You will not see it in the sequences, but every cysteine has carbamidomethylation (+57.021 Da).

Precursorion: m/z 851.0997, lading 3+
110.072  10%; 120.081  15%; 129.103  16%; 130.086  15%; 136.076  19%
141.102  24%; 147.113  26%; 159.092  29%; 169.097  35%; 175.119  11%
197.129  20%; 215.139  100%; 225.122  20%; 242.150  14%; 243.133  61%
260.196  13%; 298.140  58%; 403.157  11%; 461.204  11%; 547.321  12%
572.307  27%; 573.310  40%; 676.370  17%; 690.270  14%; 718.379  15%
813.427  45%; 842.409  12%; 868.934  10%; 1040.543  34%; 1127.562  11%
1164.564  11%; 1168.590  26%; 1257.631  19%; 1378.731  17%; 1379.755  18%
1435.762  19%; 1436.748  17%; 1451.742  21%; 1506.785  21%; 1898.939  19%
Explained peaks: 110.072 immonium H, 129.103 y1-H2O, 130.086 y1-NH3, 136.076 immonium Y, 141.102 internal PA-CO, 147.113 y1, 159.092 immonium W, 169.097 internal PA, 215.139 a2, 225.122 b2-H2O, 242.150 internal LQ, 243.133 b2, 260.196 y2, 298.140 internal PAE, 461.204 internal PAEY, 547.321 y4, 676.370 y5, 718.379 y12++, 813.427 y6, 1040.543 y8, 1168.590 y9, 1378.731 y11, 1435.762 y12, 1506.785 y13, 1898.939 y17
Peptide matches:
- EILPAEYGGDAGPLQNIHETWIK (confidence 0.99)
PTMs: none; Intensity explained: 72%; Cleavages seen: 12 of 22; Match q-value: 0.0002; Measured neutral mass: 2550.277 Da; Order not shown by the fragments: E1-I2, L3-E6, Y7-D10, P13-L14, N16-I17, T20-W21

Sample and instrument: Organism of origin: Apis mellifera. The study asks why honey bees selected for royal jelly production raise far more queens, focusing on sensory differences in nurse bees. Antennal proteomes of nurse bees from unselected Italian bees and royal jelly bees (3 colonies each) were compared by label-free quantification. The sample was digested using trypsin. Run on Q Exactive.